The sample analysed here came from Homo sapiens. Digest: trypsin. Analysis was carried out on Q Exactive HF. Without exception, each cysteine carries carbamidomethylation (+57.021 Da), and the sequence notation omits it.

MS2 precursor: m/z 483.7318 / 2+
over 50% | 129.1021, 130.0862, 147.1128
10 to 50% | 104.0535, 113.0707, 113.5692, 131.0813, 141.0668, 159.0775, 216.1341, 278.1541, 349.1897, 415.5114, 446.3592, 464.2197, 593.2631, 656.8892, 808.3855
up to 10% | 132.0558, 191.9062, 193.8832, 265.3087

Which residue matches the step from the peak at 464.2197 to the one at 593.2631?
Spacing 129.0434 -> glutamate (E), residue mass 129.0426.

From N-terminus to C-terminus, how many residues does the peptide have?
The peptide has 9 residues.

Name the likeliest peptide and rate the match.
GTSKEDAMK (99%)

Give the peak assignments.
104.0535  M immonium
129.1021  y1-H2O
130.0862  y1-NH3
131.0813  a2
141.0668  b2-H2O
147.1128  y1
159.0775  b2
216.1341  internal SK
278.1541  y2
349.1897  y3
464.2197  y4
593.2631  y5
808.3855  y7

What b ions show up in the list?
b2.

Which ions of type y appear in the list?
y1, y2, y3, y4, y5 and y7.

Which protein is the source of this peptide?
Acyl-CoA-binding protein (DBI, P07108), residues 64 to 72.

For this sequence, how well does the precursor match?
The calculated m/z equals 483.7317; accordingly, the error equals +0.3 ppm.